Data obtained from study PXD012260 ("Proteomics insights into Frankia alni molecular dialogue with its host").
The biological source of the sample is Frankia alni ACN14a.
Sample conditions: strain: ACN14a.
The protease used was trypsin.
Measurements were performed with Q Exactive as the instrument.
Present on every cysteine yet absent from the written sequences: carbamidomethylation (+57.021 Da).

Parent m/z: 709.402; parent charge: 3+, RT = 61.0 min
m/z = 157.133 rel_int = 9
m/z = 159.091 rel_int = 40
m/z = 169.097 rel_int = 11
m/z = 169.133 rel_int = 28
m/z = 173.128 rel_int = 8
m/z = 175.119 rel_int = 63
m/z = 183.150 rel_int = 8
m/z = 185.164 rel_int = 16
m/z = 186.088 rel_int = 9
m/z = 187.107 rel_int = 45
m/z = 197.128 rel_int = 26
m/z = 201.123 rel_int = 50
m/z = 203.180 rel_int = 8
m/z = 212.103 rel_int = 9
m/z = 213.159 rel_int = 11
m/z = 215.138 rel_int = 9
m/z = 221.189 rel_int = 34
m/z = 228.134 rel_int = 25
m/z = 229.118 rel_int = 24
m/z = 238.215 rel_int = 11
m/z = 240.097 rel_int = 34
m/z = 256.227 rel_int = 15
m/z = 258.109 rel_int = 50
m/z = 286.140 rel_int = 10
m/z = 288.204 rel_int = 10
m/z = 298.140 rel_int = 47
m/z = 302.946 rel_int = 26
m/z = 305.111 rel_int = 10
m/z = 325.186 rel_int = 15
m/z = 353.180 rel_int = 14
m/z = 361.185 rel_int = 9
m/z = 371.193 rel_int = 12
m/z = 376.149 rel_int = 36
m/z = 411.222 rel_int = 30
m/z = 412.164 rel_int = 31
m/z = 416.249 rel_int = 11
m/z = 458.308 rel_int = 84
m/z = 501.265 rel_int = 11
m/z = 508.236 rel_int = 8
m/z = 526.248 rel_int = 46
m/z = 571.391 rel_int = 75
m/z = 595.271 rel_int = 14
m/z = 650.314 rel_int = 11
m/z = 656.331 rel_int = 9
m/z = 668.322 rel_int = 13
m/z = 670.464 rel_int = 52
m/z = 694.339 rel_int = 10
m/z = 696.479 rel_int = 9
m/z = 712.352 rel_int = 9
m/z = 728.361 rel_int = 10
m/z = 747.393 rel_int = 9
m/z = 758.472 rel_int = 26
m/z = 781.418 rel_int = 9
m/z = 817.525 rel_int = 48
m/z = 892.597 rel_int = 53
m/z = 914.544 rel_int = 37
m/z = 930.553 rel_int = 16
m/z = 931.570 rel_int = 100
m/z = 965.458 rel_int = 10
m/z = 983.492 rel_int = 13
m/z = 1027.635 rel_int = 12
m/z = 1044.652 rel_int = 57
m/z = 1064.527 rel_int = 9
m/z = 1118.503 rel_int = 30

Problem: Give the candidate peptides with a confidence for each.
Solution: EQLPAELDSVLNFVLGLLR
Match confidence: 99%

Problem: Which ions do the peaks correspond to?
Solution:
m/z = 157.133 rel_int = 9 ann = ?
m/z = 159.091 rel_int = 40 ann = ?
m/z = 169.097 rel_int = 11 ann = internal-PA
m/z = 169.133 rel_int = 28 ann = ?
m/z = 173.128 rel_int = 8 ann = ?
m/z = 175.119 rel_int = 63 ann = y1
m/z = 183.150 rel_int = 8 ann = ?
m/z = 185.164 rel_int = 16 ann = internal-VL-CO
m/z = 186.088 rel_int = 9 ann = ?
m/z = 187.107 rel_int = 45 ann = internal-SV
m/z = 197.128 rel_int = 26 ann = ?
m/z = 201.123 rel_int = 50 ann = internal-LD-CO
m/z = 203.180 rel_int = 8 ann = ?
m/z = 212.103 rel_int = 9 ann = ?
m/z = 213.159 rel_int = 11 ann = internal-VL
m/z = 215.138 rel_int = 9 ann = ?
m/z = 221.189 rel_int = 34 ann = ?
m/z = 228.134 rel_int = 25 ann = internal-LN
m/z = 229.118 rel_int = 24 ann = internal-LD
m/z = 238.215 rel_int = 11 ann = ?
m/z = 240.097 rel_int = 34 ann = b2-H2O
m/z = 256.227 rel_int = 15 ann = ?
m/z = 258.109 rel_int = 50 ann = b2
m/z = 286.140 rel_int = 10 ann = ?
m/z = 288.204 rel_int = 10 ann = y2
m/z = 298.140 rel_int = 47 ann = internal-PAE
m/z = 302.946 rel_int = 26 ann = ?
m/z = 305.111 rel_int = 10 ann = ?
m/z = 325.186 rel_int = 15 ann = ?
m/z = 353.180 rel_int = 14 ann = b3-H2O
m/z = 361.185 rel_int = 9 ann = internal-NFV
m/z = 371.193 rel_int = 12 ann = b3
m/z = 376.149 rel_int = 36 ann = ?
m/z = 411.222 rel_int = 30 ann = internal-LPAE
m/z = 412.164 rel_int = 31 ann = ?
m/z = 416.249 rel_int = 11 ann = ?
m/z = 458.308 rel_int = 84 ann = y4
m/z = 501.265 rel_int = 11 ann = ?
m/z = 508.236 rel_int = 8 ann = ?
m/z = 526.248 rel_int = 46 ann = internal-PAELD
m/z = 571.391 rel_int = 75 ann = y5
m/z = 595.271 rel_int = 14 ann = ?
m/z = 650.314 rel_int = 11 ann = b6-H2O
m/z = 656.331 rel_int = 9 ann = ?
m/z = 668.322 rel_int = 13 ann = b6
m/z = 670.464 rel_int = 52 ann = y6
m/z = 694.339 rel_int = 10 ann = ?
m/z = 696.479 rel_int = 9 ann = ?
m/z = 712.352 rel_int = 9 ann = ?
m/z = 728.361 rel_int = 10 ann = ?
m/z = 747.393 rel_int = 9 ann = ?
m/z = 758.472 rel_int = 26 ann = ?
m/z = 781.418 rel_int = 9 ann = b7
m/z = 817.525 rel_int = 48 ann = y7
m/z = 892.597 rel_int = 53 ann = ?
m/z = 914.544 rel_int = 37 ann = y8-NH3
m/z = 930.553 rel_int = 16 ann = ?
m/z = 931.570 rel_int = 100 ann = y8
m/z = 965.458 rel_int = 10 ann = b9-H2O
m/z = 983.492 rel_int = 13 ann = ?
m/z = 1027.635 rel_int = 12 ann = y9-NH3
m/z = 1044.652 rel_int = 57 ann = y9
m/z = 1064.527 rel_int = 9 ann = b10-H2O
m/z = 1118.503 rel_int = 30 ann = ?

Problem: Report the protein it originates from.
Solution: Threonine--tRNA ligase (thrS, Q0RFD7), residues 444 to 462.

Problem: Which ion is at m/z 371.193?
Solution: The identity of the m/z 371.193 peak is b3: the first 3 residues (EQL), charge 1+.

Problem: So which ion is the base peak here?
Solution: The signal at m/z 931.570 corresponds to y8, namely the last 8 residues (NFVLGLLR), charge 1+.